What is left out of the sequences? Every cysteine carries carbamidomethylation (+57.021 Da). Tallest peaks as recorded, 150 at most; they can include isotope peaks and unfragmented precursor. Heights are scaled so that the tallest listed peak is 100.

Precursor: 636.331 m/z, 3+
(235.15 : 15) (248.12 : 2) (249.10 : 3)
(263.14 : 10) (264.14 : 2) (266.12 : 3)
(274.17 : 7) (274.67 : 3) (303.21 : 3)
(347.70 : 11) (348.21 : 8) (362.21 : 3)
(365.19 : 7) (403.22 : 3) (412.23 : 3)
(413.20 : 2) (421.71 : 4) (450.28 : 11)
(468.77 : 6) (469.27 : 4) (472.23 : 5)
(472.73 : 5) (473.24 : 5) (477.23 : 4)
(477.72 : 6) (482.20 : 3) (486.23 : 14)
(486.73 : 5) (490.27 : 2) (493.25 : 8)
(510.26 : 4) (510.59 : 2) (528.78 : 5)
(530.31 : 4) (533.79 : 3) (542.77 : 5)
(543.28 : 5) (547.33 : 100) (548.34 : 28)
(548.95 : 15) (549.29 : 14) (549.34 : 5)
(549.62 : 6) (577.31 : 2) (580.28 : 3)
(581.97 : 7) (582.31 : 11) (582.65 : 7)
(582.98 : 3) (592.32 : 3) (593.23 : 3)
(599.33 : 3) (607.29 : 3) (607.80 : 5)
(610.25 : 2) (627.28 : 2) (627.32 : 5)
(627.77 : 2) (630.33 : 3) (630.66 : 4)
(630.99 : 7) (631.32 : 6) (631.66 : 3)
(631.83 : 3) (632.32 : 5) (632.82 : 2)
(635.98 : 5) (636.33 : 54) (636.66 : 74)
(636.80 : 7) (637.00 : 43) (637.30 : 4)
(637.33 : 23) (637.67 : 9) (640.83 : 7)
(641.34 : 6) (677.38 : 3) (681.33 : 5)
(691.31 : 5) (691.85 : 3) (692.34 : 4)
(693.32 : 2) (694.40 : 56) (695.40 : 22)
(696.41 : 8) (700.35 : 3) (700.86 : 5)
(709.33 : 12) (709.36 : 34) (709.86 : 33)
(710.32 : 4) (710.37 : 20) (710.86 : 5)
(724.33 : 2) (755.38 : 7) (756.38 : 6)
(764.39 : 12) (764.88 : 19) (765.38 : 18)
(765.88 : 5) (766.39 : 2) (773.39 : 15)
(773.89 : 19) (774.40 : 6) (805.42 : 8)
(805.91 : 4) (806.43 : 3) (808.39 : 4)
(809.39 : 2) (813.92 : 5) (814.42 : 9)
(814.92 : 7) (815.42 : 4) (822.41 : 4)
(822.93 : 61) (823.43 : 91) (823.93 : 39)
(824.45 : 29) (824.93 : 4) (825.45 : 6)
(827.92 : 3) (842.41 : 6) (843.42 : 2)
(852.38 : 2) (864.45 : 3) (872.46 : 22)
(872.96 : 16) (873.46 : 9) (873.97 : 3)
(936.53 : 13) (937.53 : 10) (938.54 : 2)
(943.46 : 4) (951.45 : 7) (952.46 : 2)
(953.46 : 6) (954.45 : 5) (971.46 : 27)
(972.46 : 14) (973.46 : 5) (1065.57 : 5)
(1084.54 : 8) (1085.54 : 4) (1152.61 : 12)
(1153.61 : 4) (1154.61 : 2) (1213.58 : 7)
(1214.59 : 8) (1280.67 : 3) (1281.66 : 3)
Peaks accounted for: y2 +KR at 303.21; y3 +F at 450.28; y4 +P at 547.33; y4 2+ at 274.17; y5 +F at 694.40; y5 2+ at 347.70; y6 2+ +E at 412.23; y7 +I at 936.53; y7 2+ at 468.77; y8 +E at 1065.57; y9 +S at 1152.61; y10 +Q at 1280.67; y10 2+ at 640.83; y11 2+ +H at 709.36; y12 2+ +Q at 773.39; y13 2+ +V at 822.93; y13 3+ at 548.95; y14 2+ +V at 872.46; y14 3+ at 581.97; b2 +YV at 263.14; b3 +V at 362.21; b4 +Q at 490.27; b5 +H at 627.32; b6 +Q at 755.38; b7 +S at 842.41; b7 2+ at 421.71; b8 +E at 971.46; b8 2+ at 486.23; b9 +I at 1084.54; b9 2+ at 542.77; b10 +E at 1213.58; b10 2+ at 607.29; y4-NH3 at 530.31; y5-NH3 at 677.38; y6-H2O 2+ at 403.22; y11-H2O 2+ at 700.35; y11-NH3 2+ at 700.86; y12-H2O 2+ at 764.39; y12-NH3 2+ at 764.88; y13-H2O 2+ at 813.92; y13-NH3 2+ at 814.42; b8-H2O 2+ at 477.23; b8-NH3 2+ at 477.72; a2 at 235.15; a5 at 599.33; a8 at 943.46; precursor-H2O 3+ at 630.33; precursor-NH3 3+ at 630.66; precursor 3+ at 636.33; int(QH) at 266.12; int(VQH) at 365.19; int(HQSE) at 482.20; int(VQHQ) at 493.25; y4 2+ iso1 at 274.67; y5 2+ iso1 at 348.21; y7 2+ iso1 at 469.27; b8 2+ iso1 at 486.73; b9 2+ iso1 at 543.28; y4 iso1 at 548.34; y13 3+ iso1 at 549.29; y4 iso2 at 549.34; y13 3+ iso2 at 549.62; y14 3+ iso1 at 582.31; y14 3+ iso2 at 582.65; y14 3+ iso3 at 582.98; precursor-NH3 3+ iso1 at 630.99; precursor-NH3 3+ iso2 at 631.32; precursor-NH3 3+ iso3 at 631.66; precursor 3+ iso1 at 636.66; precursor 3+ iso2 at 637.00; precursor 3+ iso3 at 637.33; y10 2+ iso1 at 641.34; y5 iso1 at 695.40; y5 iso2 at 696.41; y11 2+ iso1 at 709.86; y11 2+ iso2 at 710.37; y11 2+ iso3 at 710.86; b6 iso1 at 756.38; y12-NH3 2+ iso1 at 765.38; y12-NH3 2+ iso2 at 765.88; y12-NH3 2+ iso3 at 766.39; y12 2+ iso1 at 773.89; y12 2+ iso2 at 774.40; y13-NH3 2+ iso1 at 814.92; y13-NH3 2+ iso2 at 815.42; y13 2+ iso1 at 823.43; y13 2+ iso2 at 823.93; b7 iso1 at 843.42; y14 2+ iso1 at 872.96; y14 2+ iso2 at 873.46; y14 2+ iso3 at 873.97; y7 iso1 at 937.53; y7 iso2 at 938.54; b8 iso1 at 972.46; b8 iso2 at 973.46; b9 iso1 at 1085.54; y9 iso1 at 1153.61; y9 iso2 at 1154.61; b10 iso1 at 1214.59; y10 iso1 at 1281.66
Assignment: YVVQHQSEIEFPFKR (confidence 0.99)
Modified residues: none
Formula: C89H131N23O24
Share of listed intensity explained: 85%
Backbone bonds with an ion: 13 of 14
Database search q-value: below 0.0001
Protein: Histidine--tRNA ligase (hisS, A0AAC9D0Y0)

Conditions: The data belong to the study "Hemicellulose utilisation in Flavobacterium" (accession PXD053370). Organism of origin: Flavobacterium sp. F52. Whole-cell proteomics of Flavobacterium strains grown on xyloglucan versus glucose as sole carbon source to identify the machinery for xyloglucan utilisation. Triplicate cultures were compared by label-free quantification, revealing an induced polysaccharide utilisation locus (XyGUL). Experimental condition: strain: DSM2064 (UW101); material: whole cells; medium: minimal A medium with glucose. The digestion used trypsin. Data acquired on Orbitrap Fusion.